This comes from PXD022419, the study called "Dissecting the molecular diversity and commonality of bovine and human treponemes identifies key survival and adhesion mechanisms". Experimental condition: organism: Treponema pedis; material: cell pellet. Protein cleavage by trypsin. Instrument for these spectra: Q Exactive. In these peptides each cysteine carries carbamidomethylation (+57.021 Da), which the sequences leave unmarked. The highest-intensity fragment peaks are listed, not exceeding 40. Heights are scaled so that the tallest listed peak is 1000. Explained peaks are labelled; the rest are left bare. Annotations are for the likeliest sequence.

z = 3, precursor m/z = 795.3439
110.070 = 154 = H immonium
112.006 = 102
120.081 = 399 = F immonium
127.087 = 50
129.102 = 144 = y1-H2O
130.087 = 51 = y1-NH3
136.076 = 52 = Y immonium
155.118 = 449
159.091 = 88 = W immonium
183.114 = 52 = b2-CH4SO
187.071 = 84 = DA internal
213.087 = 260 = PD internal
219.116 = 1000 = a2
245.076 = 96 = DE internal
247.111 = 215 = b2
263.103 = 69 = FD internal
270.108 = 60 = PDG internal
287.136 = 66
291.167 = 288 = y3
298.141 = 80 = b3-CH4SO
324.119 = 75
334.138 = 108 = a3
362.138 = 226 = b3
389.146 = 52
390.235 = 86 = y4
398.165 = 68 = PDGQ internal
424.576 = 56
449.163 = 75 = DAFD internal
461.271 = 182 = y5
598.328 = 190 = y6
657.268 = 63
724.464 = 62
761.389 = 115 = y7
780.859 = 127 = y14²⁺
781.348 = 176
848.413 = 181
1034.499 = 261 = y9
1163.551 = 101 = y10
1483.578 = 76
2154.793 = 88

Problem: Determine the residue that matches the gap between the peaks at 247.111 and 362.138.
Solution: Measured gap 115.027 versus residue mass 115.027: a match to aspartate (D).

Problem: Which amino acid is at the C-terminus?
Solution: Lysine, K.

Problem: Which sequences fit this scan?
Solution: M[Oxidation]VDAFDEPDGQEWSYHAVGSK
Confidence: 0.99